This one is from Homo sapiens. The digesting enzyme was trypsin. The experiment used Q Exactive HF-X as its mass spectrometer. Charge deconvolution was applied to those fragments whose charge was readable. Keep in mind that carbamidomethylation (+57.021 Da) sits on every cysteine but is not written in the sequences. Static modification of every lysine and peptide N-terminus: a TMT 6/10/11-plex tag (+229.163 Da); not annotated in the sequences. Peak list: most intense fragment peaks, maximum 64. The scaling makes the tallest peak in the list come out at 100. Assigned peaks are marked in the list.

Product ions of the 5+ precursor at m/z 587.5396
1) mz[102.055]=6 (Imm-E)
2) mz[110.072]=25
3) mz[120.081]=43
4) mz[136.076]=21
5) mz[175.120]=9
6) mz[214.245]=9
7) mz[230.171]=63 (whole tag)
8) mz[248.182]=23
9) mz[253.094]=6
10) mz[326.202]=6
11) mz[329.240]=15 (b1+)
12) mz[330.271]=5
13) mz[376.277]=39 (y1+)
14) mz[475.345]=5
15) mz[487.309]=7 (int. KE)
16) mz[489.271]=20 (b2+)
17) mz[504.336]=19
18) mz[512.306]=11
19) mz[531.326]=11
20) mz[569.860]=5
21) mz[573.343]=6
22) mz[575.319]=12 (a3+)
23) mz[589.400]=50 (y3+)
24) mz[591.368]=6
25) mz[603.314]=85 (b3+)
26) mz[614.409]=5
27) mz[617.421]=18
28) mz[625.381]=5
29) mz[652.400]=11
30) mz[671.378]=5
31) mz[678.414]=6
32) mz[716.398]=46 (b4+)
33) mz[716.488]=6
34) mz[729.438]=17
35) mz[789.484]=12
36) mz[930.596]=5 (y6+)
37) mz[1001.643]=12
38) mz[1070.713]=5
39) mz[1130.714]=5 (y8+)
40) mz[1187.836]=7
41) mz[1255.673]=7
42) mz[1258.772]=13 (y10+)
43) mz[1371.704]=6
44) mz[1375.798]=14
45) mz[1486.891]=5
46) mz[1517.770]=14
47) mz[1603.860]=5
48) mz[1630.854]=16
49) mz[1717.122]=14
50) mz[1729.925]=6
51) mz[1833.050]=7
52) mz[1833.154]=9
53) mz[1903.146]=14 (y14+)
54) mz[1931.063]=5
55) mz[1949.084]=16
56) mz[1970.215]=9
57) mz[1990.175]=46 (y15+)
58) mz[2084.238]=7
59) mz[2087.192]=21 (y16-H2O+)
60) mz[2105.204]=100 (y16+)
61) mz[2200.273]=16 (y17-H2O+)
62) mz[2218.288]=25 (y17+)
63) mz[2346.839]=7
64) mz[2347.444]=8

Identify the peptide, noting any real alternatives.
{"VCNLIDSGTKEGASILLDGRK": "99%"}

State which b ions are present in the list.
b1, b2, b3 and b4.

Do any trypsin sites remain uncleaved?
Cleavage did not occur after K10 and R20; the total is 2.

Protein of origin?
Methylmalonate-semialdehyde/malonate-semialdehyde dehydrogenase [acylating], mitochondrial (ALDH6A1, Q02252), residues 367 to 387.

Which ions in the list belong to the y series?
y1, y3, y6, y8, y10, y14, y15, y16 and y17.